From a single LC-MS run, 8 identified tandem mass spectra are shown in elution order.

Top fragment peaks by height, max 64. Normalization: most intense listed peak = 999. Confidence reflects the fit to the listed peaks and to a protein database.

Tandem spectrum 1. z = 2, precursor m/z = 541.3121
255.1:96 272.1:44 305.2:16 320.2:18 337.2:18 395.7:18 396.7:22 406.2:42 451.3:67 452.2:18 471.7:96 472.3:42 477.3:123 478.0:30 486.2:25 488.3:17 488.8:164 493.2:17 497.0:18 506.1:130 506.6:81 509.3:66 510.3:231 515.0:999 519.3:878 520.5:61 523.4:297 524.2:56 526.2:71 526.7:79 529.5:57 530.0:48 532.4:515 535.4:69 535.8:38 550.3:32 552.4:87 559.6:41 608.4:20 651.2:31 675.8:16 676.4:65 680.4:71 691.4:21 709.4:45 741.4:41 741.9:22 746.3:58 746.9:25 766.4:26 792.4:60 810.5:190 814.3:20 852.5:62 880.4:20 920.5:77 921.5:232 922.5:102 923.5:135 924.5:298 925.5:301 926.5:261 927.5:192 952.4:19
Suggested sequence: (+304.21)-TTTTTPR (strong)
Chemical formula: C39[13C]7H81N11[15N]2O16; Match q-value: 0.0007
Fragment annotation:
255.1 96 y2-NH3
272.1 44 y2
305.2 16 n/a
320.2 18 n/a
337.2 18 n/a
395.7 18 n/a
396.7 22 n/a
406.2 42 b1
451.3 67 n/a
452.2 18 n/a
471.7 96 n/a
472.3 42 n/a
477.3 123 n/a
478.0 30 n/a
486.2 25 n/a
488.3 17 n/a
488.8 164 n/a
493.2 17 n/a
497.0 18 n/a
506.1 130 n/a
506.6 81 n/a
509.3 66 n/a
510.3 231 n/a
515.0 999 n/a
519.3 878 n/a
520.5 61 n/a
523.4 297 n/a
524.2 56 n/a
526.2 71 n/a
526.7 79 n/a
529.5 57 n/a
530.0 48 n/a
532.4 515 parent-H2O^2
535.4 69 n/a
535.8 38 n/a
550.3 32 n/a
552.4 87 n/a
559.6 41 n/a
608.4 20 b3
651.2 31 n/a
675.8 16 n/a
676.4 65 y6
680.4 71 n/a
691.4 21 b4-H2O
709.4 45 b4
741.4 41 n/a
741.9 22 n/a
746.3 58 n/a
746.9 25 n/a
766.4 26 n/a
792.4 60 b5-H2O
810.5 190 b5
814.3 20 n/a
852.5 62 n/a
880.4 20 n/a
920.5 77 n/a
921.5 232 n/a
922.5 102 n/a
923.5 135 n/a
924.5 298 n/a
925.5 301 n/a
926.5 261 n/a
927.5 192 n/a
952.4 19 n/a

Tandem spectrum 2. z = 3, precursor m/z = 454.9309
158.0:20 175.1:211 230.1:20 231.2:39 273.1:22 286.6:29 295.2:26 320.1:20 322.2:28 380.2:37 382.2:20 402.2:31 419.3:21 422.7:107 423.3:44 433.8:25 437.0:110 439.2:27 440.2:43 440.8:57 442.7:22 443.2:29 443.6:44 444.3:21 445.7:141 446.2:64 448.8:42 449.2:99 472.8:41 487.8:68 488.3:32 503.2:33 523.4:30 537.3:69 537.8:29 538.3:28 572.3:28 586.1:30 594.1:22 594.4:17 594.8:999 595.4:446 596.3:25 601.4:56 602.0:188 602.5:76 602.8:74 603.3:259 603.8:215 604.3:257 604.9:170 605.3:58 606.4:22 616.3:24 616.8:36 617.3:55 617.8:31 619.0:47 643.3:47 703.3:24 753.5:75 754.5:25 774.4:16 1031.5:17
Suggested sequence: (+304.21)-RQAVTNVDR (very strong)
Chemical formula: C50[13C]7H100N18[15N]2O18; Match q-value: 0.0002
Fragment annotation:
158.0 20 n/a
175.1 211 y1
230.1 20 n/a
231.2 39 n/a
273.1 22 n/a
286.6 29 n/a
295.2 26 n/a
320.1 20 n/a
322.2 28 n/a
380.2 37 n/a
382.2 20 n/a
402.2 31 n/a
419.3 21 n/a
422.7 107 n/a
423.3 44 n/a
433.8 25 n/a
437.0 110 n/a
439.2 27 n/a
440.2 43 n/a
440.8 57 n/a
442.7 22 n/a
443.2 29 n/a
443.6 44 n/a
444.3 21 n/a
445.7 141 n/a
446.2 64 n/a
448.8 42 n/a
449.2 99 parent-H2O^3
472.8 41 n/a
487.8 68 b6^2
488.3 32 n/a
503.2 33 y4
523.4 30 n/a
537.3 69 b7^2
537.8 29 n/a
538.3 28 n/a
572.3 28 b2-NH3
586.1 30 n/a
594.1 22 n/a
594.4 17 n/a
594.8 999 b8^2
595.4 446 n/a
596.3 25 n/a
601.4 56 n/a
602.0 188 n/a
602.5 76 n/a
602.8 74 n/a
603.3 259 n/a
603.8 215 n/a
604.3 257 n/a
604.9 170 n/a
605.3 58 n/a
606.4 22 n/a
616.3 24 n/a
616.8 36 n/a
617.3 55 n/a
617.8 31 n/a
619.0 47 n/a
643.3 47 n/a
703.3 24 y6
753.5 75 n/a
754.5 25 n/a
774.4 16 y7
1031.5 17 n/a

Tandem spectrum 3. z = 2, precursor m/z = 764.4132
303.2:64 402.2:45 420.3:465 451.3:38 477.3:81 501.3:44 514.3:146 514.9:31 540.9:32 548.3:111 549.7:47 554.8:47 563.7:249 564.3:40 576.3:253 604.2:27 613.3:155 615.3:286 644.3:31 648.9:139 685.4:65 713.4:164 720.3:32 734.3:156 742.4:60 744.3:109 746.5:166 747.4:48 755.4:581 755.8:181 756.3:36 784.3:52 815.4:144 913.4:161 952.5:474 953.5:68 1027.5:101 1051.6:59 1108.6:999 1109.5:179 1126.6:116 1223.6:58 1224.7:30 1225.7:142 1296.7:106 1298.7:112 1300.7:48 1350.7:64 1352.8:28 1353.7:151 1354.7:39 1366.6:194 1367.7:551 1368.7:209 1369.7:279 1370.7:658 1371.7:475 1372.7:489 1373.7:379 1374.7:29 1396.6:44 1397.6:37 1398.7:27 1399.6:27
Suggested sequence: (+304.21)-DGVHAENVVAGR (very strong)
Chemical formula: C58[13C]7H107N19[15N]2O21; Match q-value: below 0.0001
Fragment annotation:
303.2 64 y3
402.2 45 y4
420.3 465 b1
451.3 38 n/a
477.3 81 b2
501.3 44 y5
514.3 146 b7^2
514.9 31 n/a
540.9 32 n/a
548.3 111 a3
549.7 47 n/a
554.8 47 n/a
563.7 249 b8^2
564.3 40 n/a
576.3 253 b3
604.2 27 n/a
613.3 155 b9^2
615.3 286 y6
644.3 31 n/a
648.9 139 b10^2
685.4 65 a4
713.4 164 b4
720.3 32 n/a
734.3 156 n/a
742.4 60 n/a
744.3 109 y7
746.5 166 n/a
747.4 48 n/a
755.4 581 parent-H2O^2
755.8 181 n/a
756.3 36 n/a
784.3 52 b5
815.4 144 y8
913.4 161 b6
952.5 474 y9
953.5 68 y9 iso1
1027.5 101 b7
1051.6 59 y10
1108.6 999 y11
1109.5 179 n/a
1126.6 116 b8
1223.6 58 n/a
1224.7 30 n/a
1225.7 142 b9
1296.7 106 b10
1298.7 112 n/a
1300.7 48 n/a
1350.7 64 n/a
1352.8 28 n/a
1353.7 151 b11
1354.7 39 b11 iso1
1366.6 194 n/a
1367.7 551 n/a
1368.7 209 n/a
1369.7 279 n/a
1370.7 658 n/a
1371.7 475 n/a
1372.7 489 n/a
1373.7 379 n/a
1374.7 29 n/a
1396.6 44 n/a
1397.6 37 n/a
1398.7 27 n/a
1399.6 27 n/a

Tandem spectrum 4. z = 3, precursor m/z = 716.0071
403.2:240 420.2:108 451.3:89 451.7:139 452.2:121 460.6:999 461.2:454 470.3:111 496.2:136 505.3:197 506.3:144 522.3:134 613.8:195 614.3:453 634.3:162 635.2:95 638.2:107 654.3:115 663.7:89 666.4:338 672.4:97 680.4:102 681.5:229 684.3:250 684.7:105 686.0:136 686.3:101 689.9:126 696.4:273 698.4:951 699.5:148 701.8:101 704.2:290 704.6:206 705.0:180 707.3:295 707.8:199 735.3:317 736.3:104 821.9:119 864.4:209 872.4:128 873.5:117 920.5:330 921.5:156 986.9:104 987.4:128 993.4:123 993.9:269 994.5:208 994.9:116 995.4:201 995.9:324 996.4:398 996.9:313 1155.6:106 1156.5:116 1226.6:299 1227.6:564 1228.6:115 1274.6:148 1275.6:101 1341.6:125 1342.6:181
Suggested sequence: (+304.21)-DRNDDAPWHTEAVC(+57.02)R (very strong)
Chemical formula: C83[13C]7H137N27[15N]2O30S; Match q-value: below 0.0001
Fragment annotation:
403.2 240 b4^2
420.2 108 b1
451.3 89 n/a
451.7 139 n/a
452.2 121 n/a
460.6 999 b5^2
461.2 454 n/a
470.3 111 n/a
496.2 136 n/a
505.3 197 y4
506.3 144 n/a
522.3 134 n/a
613.8 195 y10^2
614.3 453 n/a
634.3 162 y5
635.2 95 n/a
638.2 107 b8^2
654.3 115 n/a
663.7 89 n/a
666.4 338 n/a
672.4 97 b3-H2O
680.4 102 n/a
681.5 229 n/a
684.3 250 n/a
684.7 105 n/a
686.0 136 n/a
686.3 101 n/a
689.9 126 n/a
696.4 273 n/a
698.4 951 n/a
699.5 148 n/a
701.8 101 n/a
704.2 290 n/a
704.6 206 n/a
705.0 180 n/a
707.3 295 n/a
707.8 199 n/a
735.3 317 y6
736.3 104 y6 iso1
821.9 119 n/a
864.4 209 n/a
872.4 128 y7
873.5 117 n/a
920.5 330 b5
921.5 156 b5 iso1
986.9 104 n/a
987.4 128 n/a
993.4 123 n/a
993.9 269 n/a
994.5 208 n/a
994.9 116 n/a
995.4 201 n/a
995.9 324 n/a
996.4 398 n/a
996.9 313 n/a
1155.6 106 y9
1156.5 116 n/a
1226.6 299 y10
1227.6 564 n/a
1228.6 115 n/a
1274.6 148 b8
1275.6 101 b8 iso1
1341.6 125 y11
1342.6 181 n/a

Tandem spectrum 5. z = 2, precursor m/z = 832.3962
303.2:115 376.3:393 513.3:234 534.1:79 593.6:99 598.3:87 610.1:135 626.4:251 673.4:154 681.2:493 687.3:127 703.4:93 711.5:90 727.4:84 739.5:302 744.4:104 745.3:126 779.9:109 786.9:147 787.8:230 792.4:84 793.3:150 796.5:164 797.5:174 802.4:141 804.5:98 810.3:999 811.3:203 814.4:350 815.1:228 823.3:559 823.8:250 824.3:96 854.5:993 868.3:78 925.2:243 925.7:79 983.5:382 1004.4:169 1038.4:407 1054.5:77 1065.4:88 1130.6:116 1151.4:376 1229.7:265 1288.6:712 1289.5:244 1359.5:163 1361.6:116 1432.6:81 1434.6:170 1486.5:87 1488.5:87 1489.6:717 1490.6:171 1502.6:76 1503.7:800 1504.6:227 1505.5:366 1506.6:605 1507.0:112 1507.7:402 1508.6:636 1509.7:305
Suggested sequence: (+304.21)-AHLLDEAC(+57.02)C(+57.02)DR (very strong)
Chemical formula: C61[13C]7H111N19[15N]2O23S2; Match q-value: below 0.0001
Fragment annotation:
303.2 115 n/a
376.3 393 b1
513.3 234 b2
534.1 79 n/a
593.6 99 n/a
598.3 87 a3
610.1 135 y4
626.4 251 b3
673.4 154 n/a
681.2 493 y5
687.3 127 n/a
703.4 93 n/a
711.5 90 a4
727.4 84 n/a
739.5 302 b4
744.4 104 n/a
745.3 126 b10^2
779.9 109 n/a
786.9 147 n/a
787.8 230 n/a
792.4 84 y6-H2O
793.3 150 y6-NH3
796.5 164 n/a
797.5 174 n/a
802.4 141 n/a
804.5 98 n/a
810.3 999 y6
811.3 203 y6 iso1
814.4 350 n/a
815.1 228 n/a
823.3 559 parent-H2O^2
823.8 250 n/a
824.3 96 n/a
854.5 993 b5
868.3 78 n/a
925.2 243 y7
925.7 79 n/a
983.5 382 b6
1004.4 169 n/a
1038.4 407 y8
1054.5 77 b7
1065.4 88 n/a
1130.6 116 n/a
1151.4 376 y9
1229.7 265 n/a
1288.6 712 y10
1289.5 244 y10 iso1
1359.5 163 n/a
1361.6 116 n/a
1432.6 81 n/a
1434.6 170 n/a
1486.5 87 n/a
1488.5 87 n/a
1489.6 717 b10
1490.6 171 b10 iso1
1502.6 76 n/a
1503.7 800 n/a
1504.6 227 n/a
1505.5 366 n/a
1506.6 605 n/a
1507.0 112 n/a
1507.7 402 n/a
1508.6 636 n/a
1509.7 305 n/a

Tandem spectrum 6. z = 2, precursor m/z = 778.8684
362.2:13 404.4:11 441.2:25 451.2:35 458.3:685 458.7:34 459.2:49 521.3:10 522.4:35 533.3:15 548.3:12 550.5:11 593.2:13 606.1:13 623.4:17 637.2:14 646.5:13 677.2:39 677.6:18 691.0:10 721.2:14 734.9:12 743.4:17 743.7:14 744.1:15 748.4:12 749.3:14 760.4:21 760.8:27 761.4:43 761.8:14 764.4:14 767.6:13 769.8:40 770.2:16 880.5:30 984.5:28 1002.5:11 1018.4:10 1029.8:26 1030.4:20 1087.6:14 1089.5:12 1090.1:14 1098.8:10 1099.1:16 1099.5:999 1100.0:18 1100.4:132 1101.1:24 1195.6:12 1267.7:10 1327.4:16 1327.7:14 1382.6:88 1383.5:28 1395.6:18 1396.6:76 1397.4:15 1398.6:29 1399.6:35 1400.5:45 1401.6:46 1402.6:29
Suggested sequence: (+304.21)-GWESGYDPADR (very strong)
Chemical formula: C62[13C]7H98N16[15N]2O23; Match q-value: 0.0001
Fragment annotation:
362.2 13 n/a
404.4 11 n/a
441.2 25 y4-NH3
451.2 35 n/a
458.3 685 y4
458.7 34 n/a
459.2 49 n/a
521.3 10 n/a
522.4 35 n/a
533.3 15 n/a
548.3 12 n/a
550.5 11 n/a
593.2 13 n/a
606.1 13 n/a
623.4 17 n/a
637.2 14 n/a
646.5 13 n/a
677.2 39 b3
677.6 18 n/a
691.0 10 n/a
721.2 14 n/a
734.9 12 n/a
743.4 17 n/a
743.7 14 n/a
744.1 15 n/a
748.4 12 n/a
749.3 14 n/a
760.4 21 n/a
760.8 27 n/a
761.4 43 n/a
761.8 14 n/a
764.4 14 n/a
767.6 13 n/a
769.8 40 parent-H2O^2
770.2 16 n/a
880.5 30 y8
984.5 28 b6
1002.5 11 n/a
1018.4 10 n/a
1029.8 26 n/a
1030.4 20 n/a
1087.6 14 n/a
1089.5 12 n/a
1090.1 14 n/a
1098.8 10 n/a
1099.1 16 n/a
1099.5 999 b7
1100.0 18 n/a
1100.4 132 n/a
1101.1 24 n/a
1195.6 12 n/a
1267.7 10 n/a
1327.4 16 n/a
1327.7 14 n/a
1382.6 88 b10
1383.5 28 b10 iso1
1395.6 18 n/a
1396.6 76 n/a
1397.4 15 n/a
1398.6 29 n/a
1399.6 35 n/a
1400.5 45 n/a
1401.6 46 n/a
1402.6 29 n/a

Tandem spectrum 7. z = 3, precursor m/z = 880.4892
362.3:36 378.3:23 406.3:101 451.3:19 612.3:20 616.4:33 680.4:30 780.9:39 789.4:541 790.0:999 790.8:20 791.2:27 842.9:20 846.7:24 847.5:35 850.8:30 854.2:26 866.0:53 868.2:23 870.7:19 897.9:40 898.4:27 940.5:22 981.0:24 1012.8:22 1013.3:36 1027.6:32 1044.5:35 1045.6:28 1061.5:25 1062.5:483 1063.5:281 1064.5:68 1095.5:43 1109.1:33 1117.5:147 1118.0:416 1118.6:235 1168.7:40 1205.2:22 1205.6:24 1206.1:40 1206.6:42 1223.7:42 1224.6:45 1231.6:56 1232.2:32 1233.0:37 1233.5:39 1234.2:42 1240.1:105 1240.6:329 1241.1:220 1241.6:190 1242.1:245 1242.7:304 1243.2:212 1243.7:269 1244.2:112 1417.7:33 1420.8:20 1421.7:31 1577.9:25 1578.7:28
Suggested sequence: (+304.21)-TPITETDPTRPVSPYGATK(+304.21) (very strong)
Chemical formula: C105[13C]14H193N25[15N]4O37; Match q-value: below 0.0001
Fragment annotation:
362.3 36 n/a
378.3 23 a1
406.3 101 b1
451.3 19 y1
612.3 20 n/a
616.4 33 b3
680.4 30 y4
780.9 39 n/a
789.4 541 y12^2
790.0 999 n/a
790.8 20 n/a
791.2 27 n/a
842.9 20 n/a
846.7 24 n/a
847.5 35 n/a
850.8 30 n/a
854.2 26 n/a
866.0 53 n/a
868.2 23 n/a
870.7 19 n/a
897.9 40 n/a
898.4 27 n/a
940.5 22 y6
981.0 24 n/a
1012.8 22 y16^2
1013.3 36 n/a
1027.6 32 y7
1044.5 35 n/a
1045.6 28 n/a
1061.5 25 n/a
1062.5 483 b7
1063.5 281 b7 iso1
1064.5 68 n/a
1095.5 43 n/a
1109.1 33 n/a
1117.5 147 n/a
1118.0 416 y18^2
1118.6 235 n/a
1168.7 40 n/a
1205.2 22 n/a
1205.6 24 y9-H2O
1206.1 40 n/a
1206.6 42 y9-NH3
1223.7 42 y9
1224.6 45 n/a
1231.6 56 n/a
1232.2 32 n/a
1233.0 37 n/a
1233.5 39 n/a
1234.2 42 n/a
1240.1 105 n/a
1240.6 329 n/a
1241.1 220 n/a
1241.6 190 n/a
1242.1 245 n/a
1242.7 304 b9-H2O
1243.2 212 n/a
1243.7 269 n/a
1244.2 112 n/a
1417.7 33 n/a
1420.8 20 n/a
1421.7 31 n/a
1577.9 25 y12
1578.7 28 y12 iso1

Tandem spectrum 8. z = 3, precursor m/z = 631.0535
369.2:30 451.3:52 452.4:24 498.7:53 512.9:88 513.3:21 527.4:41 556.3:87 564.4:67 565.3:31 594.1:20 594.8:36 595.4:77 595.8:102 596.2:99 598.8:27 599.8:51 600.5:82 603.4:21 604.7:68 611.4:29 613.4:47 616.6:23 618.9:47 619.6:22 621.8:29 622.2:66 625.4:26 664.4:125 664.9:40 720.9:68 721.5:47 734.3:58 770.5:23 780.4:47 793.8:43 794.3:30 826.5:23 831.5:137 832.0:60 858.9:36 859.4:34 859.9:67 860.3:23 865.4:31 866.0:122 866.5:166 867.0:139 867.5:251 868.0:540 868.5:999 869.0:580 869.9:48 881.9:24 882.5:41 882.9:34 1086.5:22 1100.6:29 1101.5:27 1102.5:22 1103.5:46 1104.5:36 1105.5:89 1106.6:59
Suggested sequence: (+304.21)-K(+304.21)TWSSELK(+304.21) (strong)
Chemical formula: C68[13C]21H146N14[15N]6O23; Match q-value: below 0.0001
Fragment annotation:
369.2 30 n/a
451.3 52 y1
452.4 24 n/a
498.7 53 n/a
512.9 88 b3^2
513.3 21 n/a
527.4 41 y6^2
556.3 87 b4^2
564.4 67 y2
565.3 31 y2 iso1
594.1 20 n/a
594.8 36 n/a
595.4 77 n/a
595.8 102 n/a
596.2 99 n/a
598.8 27 n/a
599.8 51 b5^2
600.5 82 n/a
603.4 21 n/a
604.7 68 n/a
611.4 29 n/a
613.4 47 n/a
616.6 23 n/a
618.9 47 n/a
619.6 22 n/a
621.8 29 n/a
622.2 66 n/a
625.4 26 n/a
664.4 125 b6^2
664.9 40 n/a
720.9 68 n/a
721.5 47 n/a
734.3 58 n/a
770.5 23 n/a
780.4 47 y4
793.8 43 n/a
794.3 30 n/a
826.5 23 n/a
831.5 137 n/a
832.0 60 n/a
858.9 36 n/a
859.4 34 n/a
859.9 67 n/a
860.3 23 n/a
865.4 31 n/a
866.0 122 n/a
866.5 166 n/a
867.0 139 n/a
867.5 251 y5
868.0 540 n/a
868.5 999 n/a
869.0 580 n/a
869.9 48 n/a
881.9 24 n/a
882.5 41 n/a
882.9 34 n/a
1086.5 22 n/a
1100.6 29 n/a
1101.5 27 n/a
1102.5 22 n/a
1103.5 46 n/a
1104.5 36 n/a
1105.5 89 n/a
1106.6 59 n/a

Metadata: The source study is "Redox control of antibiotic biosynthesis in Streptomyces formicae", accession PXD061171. Source organism: Streptomyces formicae. Sample details: material: whole-cell biomass; medium: SFM agar; time: 5 days growth. Protease used: trypsin. Instrument: Orbitrap Eclipse, CID. Fragment masses are of low resolution, good to about 0.5 m/z.